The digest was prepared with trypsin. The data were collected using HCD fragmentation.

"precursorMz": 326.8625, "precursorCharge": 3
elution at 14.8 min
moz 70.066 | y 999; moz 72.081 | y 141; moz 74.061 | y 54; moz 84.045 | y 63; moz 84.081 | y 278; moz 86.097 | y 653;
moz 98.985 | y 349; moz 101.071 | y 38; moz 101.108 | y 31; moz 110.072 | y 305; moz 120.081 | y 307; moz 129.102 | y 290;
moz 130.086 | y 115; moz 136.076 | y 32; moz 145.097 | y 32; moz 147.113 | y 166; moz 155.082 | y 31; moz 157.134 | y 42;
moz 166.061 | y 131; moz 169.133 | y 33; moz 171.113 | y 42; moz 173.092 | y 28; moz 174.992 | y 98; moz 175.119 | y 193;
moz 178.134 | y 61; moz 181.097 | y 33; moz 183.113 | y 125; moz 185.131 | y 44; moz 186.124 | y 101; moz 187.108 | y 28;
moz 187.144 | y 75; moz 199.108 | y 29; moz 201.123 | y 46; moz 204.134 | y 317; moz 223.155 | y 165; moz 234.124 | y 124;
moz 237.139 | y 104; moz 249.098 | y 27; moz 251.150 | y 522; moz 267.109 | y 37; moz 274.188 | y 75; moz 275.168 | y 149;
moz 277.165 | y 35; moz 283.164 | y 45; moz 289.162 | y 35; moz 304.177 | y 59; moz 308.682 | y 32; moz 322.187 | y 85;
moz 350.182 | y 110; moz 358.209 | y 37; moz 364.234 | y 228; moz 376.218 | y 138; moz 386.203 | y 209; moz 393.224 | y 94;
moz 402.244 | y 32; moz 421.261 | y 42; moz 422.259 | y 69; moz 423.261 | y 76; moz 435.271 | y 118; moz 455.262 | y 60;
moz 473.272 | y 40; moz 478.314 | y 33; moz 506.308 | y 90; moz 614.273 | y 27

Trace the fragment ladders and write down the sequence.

For precursor m/z 326.8625 and charge 3+: neutral mass 977.566 Da.

y ions: C-terminus first, starting mass water plus a proton (19.018):
y1 147.113: +128.095 = K
y2 204.134: +57.021 = G
y3 275.168: +71.034 = A
y4 376.218: +101.050 = T
y5 473.272: +97.054 = P
Interval from the last y ion to the full peptide (MH+): 505.30 = an unresolved gap

b fragments, read from the N-terminus, starting with one proton (1.007):
b2 251.150: +250.143 = possibly H + L/I
b3 364.234: +113.084 = L/I
b4 435.271: +71.037 = A
b5 506.308: +71.037 = A

Result: <gap 250.143>LAAPTAGK, incomplete where a mass is shown. Any L could be I.

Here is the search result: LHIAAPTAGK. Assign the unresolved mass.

250.143 = LH (calculated 250.143)
Whole peptide: calculated 977.566 Da, measured 977.566.

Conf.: 0.99
Ions assigned:
147.113 y1
74.061 y1^2
204.134 y2
275.168 y3
376.218 y4
473.272 y5
237.139 y5^2
251.150 b2
364.234 b3
435.271 b4
506.308 b5
129.102 y1-H2O
130.086 y1-NH3
186.124 y2-H2O
187.108 y2-NH3
358.209 y4-H2O
455.262 y5-H2O
223.155 a2
478.314 a5
145.097 internal-TA-CO
155.082 internal-TA-H2O
171.113 internal-PT-CO
173.092 internal-TA
181.097 internal-PT-H2O
199.108 internal-PT
322.187 internal-HIA
393.224 internal-HIAA
70.066 immonium P
84.081 immonium K-NH3
86.097 immonium L/I
101.108 immonium K
110.072 immonium H